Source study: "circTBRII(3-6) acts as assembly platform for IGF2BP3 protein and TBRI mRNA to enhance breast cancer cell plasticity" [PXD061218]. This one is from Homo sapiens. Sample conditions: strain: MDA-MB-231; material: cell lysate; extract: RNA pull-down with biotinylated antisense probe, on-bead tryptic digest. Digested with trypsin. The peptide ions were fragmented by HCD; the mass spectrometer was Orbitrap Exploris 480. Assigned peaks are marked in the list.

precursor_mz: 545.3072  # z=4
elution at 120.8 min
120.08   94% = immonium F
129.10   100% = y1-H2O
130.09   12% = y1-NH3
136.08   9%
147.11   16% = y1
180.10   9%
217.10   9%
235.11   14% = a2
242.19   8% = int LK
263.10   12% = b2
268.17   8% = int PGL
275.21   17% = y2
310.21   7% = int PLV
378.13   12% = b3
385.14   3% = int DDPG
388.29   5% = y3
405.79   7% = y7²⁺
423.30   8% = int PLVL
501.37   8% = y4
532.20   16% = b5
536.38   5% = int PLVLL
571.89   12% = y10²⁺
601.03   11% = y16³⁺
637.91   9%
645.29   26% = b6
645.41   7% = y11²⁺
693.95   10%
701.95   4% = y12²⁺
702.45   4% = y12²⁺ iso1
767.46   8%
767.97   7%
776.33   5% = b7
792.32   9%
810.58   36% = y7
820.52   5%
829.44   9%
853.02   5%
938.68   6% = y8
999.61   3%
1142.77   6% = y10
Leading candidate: FDDPGLMLM[Oxidation]GFKPLVLLKK [fairly high]; FDDPGLM[Oxidation]LMGFKPLVLLKK [very low]
Same sequence; the site is what is uncertain.
Modified residues: oxidation on M9 | Calculated monoisotopic mass: 2177.1992 Da | Precursor error: +0.2 ppm | Explained intensity: 84% | Cleavages seen: 13 of 18 | Source protein: X-ray repair cross-complementing protein 6 (XRCC6, P12956) | Taxon: Homo sapiens